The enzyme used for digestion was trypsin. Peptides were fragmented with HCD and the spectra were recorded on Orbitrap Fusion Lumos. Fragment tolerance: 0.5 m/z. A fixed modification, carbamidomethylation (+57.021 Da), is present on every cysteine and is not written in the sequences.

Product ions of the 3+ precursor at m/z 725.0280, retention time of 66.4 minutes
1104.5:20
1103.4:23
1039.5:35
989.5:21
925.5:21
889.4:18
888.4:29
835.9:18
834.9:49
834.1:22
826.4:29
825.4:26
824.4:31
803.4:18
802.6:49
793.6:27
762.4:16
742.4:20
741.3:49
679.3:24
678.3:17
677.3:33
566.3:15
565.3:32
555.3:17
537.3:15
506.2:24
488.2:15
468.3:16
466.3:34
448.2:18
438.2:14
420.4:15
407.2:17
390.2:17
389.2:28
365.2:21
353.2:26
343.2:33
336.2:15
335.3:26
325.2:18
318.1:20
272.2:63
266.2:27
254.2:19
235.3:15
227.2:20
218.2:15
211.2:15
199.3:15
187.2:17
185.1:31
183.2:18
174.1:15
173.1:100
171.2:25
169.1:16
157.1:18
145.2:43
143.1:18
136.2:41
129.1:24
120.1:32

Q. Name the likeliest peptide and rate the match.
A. TAVAYPPASLVNTFGEW(kyn)M(ox)AK
ID confidence: 90%

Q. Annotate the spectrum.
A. y2 (218.2) | y3 (365.2) | y3^2 (183.2) | y4 (555.3) | y6 (741.3) | y7 (888.4) | y8 (989.5) | y9 (1103.4) | y15^2 (834.9) | b2 (173.1) | b3 (272.2) | b4 (343.2) | b5 (506.2) | y1-18 (129.1) | y4-18 (537.3) | b4-18 (325.2) | b5-18 (488.2) | a2 (145.2) | F immonium (120.1) | Y immonium (136.2) | y6 iso1 (742.4) | y7 iso1 (889.4) | y9 iso1 (1104.5)